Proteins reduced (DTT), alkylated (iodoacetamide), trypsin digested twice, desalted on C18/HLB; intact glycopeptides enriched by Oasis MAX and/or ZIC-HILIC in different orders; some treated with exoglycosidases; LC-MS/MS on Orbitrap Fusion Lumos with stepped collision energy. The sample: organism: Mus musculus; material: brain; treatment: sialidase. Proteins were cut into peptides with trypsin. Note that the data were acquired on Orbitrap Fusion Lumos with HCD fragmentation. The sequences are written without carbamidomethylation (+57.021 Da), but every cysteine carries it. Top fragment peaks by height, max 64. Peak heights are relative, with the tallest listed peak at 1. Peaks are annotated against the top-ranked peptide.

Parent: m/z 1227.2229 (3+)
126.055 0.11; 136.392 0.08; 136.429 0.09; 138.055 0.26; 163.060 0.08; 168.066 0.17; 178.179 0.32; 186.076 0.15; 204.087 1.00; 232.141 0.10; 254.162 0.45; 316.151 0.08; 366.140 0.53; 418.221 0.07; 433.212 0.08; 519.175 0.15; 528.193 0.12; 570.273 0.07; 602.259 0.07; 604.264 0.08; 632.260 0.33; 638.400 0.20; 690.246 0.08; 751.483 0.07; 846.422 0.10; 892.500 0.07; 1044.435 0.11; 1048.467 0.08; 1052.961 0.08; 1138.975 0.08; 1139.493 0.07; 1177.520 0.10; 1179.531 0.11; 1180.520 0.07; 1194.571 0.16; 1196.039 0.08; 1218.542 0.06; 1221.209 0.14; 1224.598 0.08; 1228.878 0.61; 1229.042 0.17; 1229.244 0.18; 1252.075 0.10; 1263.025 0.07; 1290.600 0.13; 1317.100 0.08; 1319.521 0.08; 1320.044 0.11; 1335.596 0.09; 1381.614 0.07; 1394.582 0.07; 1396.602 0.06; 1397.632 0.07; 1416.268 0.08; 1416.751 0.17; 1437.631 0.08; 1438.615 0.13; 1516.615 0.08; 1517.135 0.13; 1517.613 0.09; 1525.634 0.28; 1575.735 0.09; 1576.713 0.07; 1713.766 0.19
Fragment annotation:
y2 +GR	232.14
y3 +W	418.22
y9	1048.47
y10 +E	1177.52
y11 +L	1290.60
y14 +GDI	1575.74
y24^2+	1394.58
y30^2+	1713.77
b2 +RP	254.16
b8	892.50
b18^2+	1052.96
b20^2+ +GD	1138.98
b22^2+ +IL	1252.08
b25^2+ +EED	1438.62
prec-H3PO4^3+	1194.57
prec-H2O^3+	1221.21
int DSL	316.15
Leading candidate: RPHSLSITPEAFDS[+79.9663]DEELGDILEEDDSLAWGR (confidence 0.65)
Precursor neutral mass: 3678.647 Da